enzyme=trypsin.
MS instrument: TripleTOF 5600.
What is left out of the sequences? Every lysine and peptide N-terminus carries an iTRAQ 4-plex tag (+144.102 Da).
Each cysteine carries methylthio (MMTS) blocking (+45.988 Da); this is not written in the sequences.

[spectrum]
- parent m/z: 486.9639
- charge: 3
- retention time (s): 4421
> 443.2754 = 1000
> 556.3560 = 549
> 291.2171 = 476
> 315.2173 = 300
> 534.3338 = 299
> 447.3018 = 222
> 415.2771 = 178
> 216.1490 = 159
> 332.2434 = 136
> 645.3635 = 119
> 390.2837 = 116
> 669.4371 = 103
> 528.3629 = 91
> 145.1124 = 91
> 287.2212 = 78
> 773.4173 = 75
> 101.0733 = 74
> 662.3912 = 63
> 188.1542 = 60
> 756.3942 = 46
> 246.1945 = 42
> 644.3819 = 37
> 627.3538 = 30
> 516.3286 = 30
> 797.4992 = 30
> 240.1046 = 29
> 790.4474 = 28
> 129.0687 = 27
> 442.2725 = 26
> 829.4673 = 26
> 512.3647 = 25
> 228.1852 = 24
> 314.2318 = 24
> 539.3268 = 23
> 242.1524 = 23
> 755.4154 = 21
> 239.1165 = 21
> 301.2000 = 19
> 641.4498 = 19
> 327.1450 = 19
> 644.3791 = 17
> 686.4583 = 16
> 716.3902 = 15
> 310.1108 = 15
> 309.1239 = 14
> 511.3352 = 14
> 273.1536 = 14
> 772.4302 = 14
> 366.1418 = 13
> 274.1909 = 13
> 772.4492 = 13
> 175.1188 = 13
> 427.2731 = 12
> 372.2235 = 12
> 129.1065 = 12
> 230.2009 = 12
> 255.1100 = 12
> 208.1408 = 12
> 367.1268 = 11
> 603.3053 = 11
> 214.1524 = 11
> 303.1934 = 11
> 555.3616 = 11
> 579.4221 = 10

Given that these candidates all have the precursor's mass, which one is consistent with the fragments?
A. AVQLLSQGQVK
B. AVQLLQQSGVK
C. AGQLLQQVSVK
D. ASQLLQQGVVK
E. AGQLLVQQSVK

Result: B, AVQLLQQSGVK. Matches among the b and y ions: 8 for A, 12 for B, 3 for C, 3 for D and 4 for E.

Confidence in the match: 99%
Ion assignments:
291.2171,y1
390.2837,y2
447.3018,y3
534.3338,y4
662.3912,y5
790.4474,y6
216.1490,b1
315.2173,b2
443.2754,b3
556.3560,b4
669.4371,b5
797.4992,b6
274.1909,y1-NH3
516.3286,y4-H2O
644.3819,y5-H2O
645.3635,y5-NH3
772.4492,y6-H2O
773.4173,y6-NH3
539.3268,b4-NH3
188.1542,a1
287.2212,a2
415.2771,a3
528.3629,a4
641.4498,a5